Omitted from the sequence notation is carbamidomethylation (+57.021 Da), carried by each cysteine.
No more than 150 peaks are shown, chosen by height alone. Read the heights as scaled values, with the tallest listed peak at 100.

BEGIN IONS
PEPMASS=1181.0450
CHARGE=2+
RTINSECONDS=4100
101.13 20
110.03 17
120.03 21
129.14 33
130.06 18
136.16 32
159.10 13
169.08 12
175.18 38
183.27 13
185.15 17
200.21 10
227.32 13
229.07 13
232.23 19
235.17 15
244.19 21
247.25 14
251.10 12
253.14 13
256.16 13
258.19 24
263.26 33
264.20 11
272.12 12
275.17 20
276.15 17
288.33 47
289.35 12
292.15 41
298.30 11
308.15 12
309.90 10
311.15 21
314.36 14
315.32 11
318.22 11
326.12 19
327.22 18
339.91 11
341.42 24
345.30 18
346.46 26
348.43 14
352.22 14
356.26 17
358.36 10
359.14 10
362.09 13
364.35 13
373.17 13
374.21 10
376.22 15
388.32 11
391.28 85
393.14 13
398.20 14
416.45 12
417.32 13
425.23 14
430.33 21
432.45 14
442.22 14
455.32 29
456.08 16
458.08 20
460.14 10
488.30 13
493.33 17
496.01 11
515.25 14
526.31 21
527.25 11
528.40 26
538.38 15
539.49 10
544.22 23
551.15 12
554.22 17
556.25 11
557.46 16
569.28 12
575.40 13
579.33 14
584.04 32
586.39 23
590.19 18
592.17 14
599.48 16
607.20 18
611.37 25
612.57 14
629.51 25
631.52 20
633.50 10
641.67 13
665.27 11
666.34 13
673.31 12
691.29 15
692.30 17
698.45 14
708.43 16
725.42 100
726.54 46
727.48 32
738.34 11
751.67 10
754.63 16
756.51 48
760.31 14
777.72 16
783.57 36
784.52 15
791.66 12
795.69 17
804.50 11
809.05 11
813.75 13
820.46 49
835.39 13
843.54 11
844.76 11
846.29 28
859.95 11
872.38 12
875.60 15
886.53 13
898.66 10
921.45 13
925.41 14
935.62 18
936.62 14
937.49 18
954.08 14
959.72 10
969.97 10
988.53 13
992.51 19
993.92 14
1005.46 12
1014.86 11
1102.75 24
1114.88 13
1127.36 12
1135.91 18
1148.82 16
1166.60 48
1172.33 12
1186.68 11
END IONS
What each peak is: 175.18 -> y1 +R | 579.33 -> y4 +M(+15.99)AW | 820.46 -> y7 +GIA | 992.51 -> y9 +GD | 1166.60 -> y11 +SS | 584.04 -> y11^2 | 263.26 -> b2 +VY | 391.28 -> b3 +Q | 756.51 -> b6 +YTT | 235.17 -> a2 | 526.31 -> a4 | 1172.33 -> prec-H2O^2 | 136.16 -> imm Y | 159.10 -> imm W
Candidate: VYQYTTNPDISSGDGIAM(+15.99)AWR - 0.99
Formula: C103H153N27O35S | Calculated monoisotopic mass: 2360.0743 Da | Precursor error: +0.5 ppm | Bond coverage: 8 of 20 | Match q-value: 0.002

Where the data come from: Sample species: Salmonella phage SPN3US. Sample conditions: material: cells; medium: M9CA medium with glucose. Protease for the digest: trypsin. These spectra were measured on Orbitrap Fusion Lumos. Low-resolution MS/MS; allow 0.5 m/z on fragment masses.